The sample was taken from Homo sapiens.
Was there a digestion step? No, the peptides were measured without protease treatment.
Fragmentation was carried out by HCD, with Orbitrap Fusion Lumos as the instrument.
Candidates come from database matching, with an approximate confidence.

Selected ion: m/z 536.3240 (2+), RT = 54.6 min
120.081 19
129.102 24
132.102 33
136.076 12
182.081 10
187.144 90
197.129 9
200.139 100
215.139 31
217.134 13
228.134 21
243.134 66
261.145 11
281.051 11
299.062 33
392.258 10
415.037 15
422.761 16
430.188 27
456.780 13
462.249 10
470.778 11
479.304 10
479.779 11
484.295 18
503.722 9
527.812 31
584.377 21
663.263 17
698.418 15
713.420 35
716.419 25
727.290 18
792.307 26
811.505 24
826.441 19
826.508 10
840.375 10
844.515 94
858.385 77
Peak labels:
132.102  y1
200.139  a2
228.134  b2
243.134  y2-H2O
261.145  y2
422.761  y7(2+)
470.778  b8(2+)
479.304  y8(2+)
527.812  p-NH3(2+)
698.418  b6
716.419  y6
811.505  b7
826.508  y7-H2O
844.515  y7
Candidate: NIKDKVLEL
Probability correct: 0.99
Mods: none
Elemental formula: C48H86N12O15
Backbone bonds with an ion: 6 of 8
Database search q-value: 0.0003
Protein match: Nipped-B-like protein (NIPBL, Q6KC79)
Residues: 2168-2176
Taxon: Homo sapiens